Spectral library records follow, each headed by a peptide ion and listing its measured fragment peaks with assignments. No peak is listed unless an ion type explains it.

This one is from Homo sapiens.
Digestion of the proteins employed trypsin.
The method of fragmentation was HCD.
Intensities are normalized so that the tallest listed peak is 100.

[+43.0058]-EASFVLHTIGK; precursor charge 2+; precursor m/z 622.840
	914.543	8 "y8"
	767.476	20 "y7"
	749.461	3 "y7-H2O"
	668.407	23 "y6"
	577.259	5 "b5"
	555.327	21 "y5"
	537.313	10 "y5-H2O"
	501.295	4 "y9^2+"
	478.196	4 "b4"
	460.182	13 "b4-H2O"
	451.268	4 "internal VLHT"
	418.268	20 "y4"
	409.222	3 "internal HTIG"
	352.199	9 "internal LHT"
	331.125	15 "b3"
	317.220	10 "y3"
	313.115	34 "b3-H2O"
	251.150	10 "internal LH"
	244.093	46 "b2"
	239.115	9 "internal HT"
	235.108	10 "internal SF"
	215.140	8 "internal TI"
	207.113	16 "internal SF-CO"
	204.135	39 "y2"
	187.145	5 "internal TI-CO"
	186.124	4 "y2-H2O"
	173.056	100 "b1"
	147.113	15 "y1"
	145.061	43 "a1"
	130.087	11 "y1-NH3"
	129.102	43 "y1-H2O"
	120.081	76 "imm F"
	110.072	26 "imm H"
	102.056	34 "imm E"
	86.097	53 "imm L/I"
How sure: fairly high